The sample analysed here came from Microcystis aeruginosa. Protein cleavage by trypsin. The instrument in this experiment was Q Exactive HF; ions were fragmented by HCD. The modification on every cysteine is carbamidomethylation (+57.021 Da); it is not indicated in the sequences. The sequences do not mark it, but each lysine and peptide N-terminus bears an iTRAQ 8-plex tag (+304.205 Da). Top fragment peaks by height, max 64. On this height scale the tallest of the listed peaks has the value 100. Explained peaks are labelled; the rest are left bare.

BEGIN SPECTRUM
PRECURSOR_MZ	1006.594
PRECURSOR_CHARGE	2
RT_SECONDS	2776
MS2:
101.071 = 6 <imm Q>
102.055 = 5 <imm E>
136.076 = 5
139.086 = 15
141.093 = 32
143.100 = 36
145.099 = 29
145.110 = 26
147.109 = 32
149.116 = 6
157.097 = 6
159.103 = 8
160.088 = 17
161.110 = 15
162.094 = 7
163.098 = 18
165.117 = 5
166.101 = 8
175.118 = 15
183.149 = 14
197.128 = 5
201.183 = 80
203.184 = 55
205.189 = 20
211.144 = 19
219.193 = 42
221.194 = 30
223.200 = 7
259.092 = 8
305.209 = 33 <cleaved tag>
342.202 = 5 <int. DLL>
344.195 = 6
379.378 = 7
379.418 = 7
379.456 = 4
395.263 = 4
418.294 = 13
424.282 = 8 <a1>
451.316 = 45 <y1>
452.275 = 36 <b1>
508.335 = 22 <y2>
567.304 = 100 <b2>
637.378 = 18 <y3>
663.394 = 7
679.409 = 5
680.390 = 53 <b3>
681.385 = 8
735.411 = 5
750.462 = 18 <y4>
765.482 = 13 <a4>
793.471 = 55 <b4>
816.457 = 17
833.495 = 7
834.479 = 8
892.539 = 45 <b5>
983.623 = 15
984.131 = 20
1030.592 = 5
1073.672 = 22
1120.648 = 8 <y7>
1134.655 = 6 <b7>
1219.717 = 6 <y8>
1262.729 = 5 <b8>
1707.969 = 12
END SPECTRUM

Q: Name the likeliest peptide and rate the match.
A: FDLLVLEQIQ(deam)GK, very high

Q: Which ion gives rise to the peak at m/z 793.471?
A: Assignment for m/z 793.471: b4, i.e. the first 4 residues (FDLL), charge 1+.

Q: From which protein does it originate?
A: SLH domain-containing protein (MAE_43600, B0JSM4), residues 47 to 58.

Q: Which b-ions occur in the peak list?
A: b1, b2, b3, b4, b5, b7 and b8.

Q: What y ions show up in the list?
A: y1, y2, y3, y4, y7 and y8.